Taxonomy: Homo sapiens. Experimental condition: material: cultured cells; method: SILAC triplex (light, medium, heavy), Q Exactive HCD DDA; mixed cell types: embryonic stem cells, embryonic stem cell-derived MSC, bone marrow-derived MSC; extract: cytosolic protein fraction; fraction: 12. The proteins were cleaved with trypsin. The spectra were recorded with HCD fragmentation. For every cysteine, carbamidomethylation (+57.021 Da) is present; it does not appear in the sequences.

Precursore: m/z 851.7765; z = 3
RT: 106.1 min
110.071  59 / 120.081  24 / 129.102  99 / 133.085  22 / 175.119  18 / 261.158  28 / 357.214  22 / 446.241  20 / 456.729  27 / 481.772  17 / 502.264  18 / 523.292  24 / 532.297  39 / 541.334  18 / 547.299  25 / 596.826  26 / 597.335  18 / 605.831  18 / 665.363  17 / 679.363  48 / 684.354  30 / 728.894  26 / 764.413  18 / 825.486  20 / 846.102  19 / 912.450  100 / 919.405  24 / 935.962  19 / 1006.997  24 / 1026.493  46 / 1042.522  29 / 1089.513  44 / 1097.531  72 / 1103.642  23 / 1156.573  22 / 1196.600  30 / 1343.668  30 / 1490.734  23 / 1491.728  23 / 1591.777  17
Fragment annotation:
imm(H): 110.071
imm(F): 120.081
y1: 175.119
b3: 357.214
y7++: 456.729
b10++: 481.772
b11-H2O++: 523.292
b11++: 532.297
b5: 541.334
y4: 547.299
b12-H2O++: 596.826
b12++: 605.831
b13++: 679.363
y5: 684.354
b14++: 728.894
b15++: 764.413
b9: 825.486
prec-NH3+++: 846.102
y7: 912.450
y16++: 935.962
y18++: 1006.997
y8: 1026.493
y19++: 1042.522
y9: 1097.531
y21++: 1156.573
y10: 1196.600
y11: 1343.668
y12: 1490.734
y12 iso1: 1491.728
y13: 1591.777
Best match: KLDLAAAAAHTFFVANPMHLQMR
Certainty: high
Lower-ranked matches: nothing close
Molecular formula: C115H181N33O29S2
Theoretical neutral mass: 2552.3144 Da
Backbone bonds with an ion: 16 of 22
Protein: Prolyl 3-hydroxylase 3 (P3H3, Q8IVL6)
Neutral mass: 2552.308 Da
Stretches of unproven order: K1-L2, P17-M18, L20-M22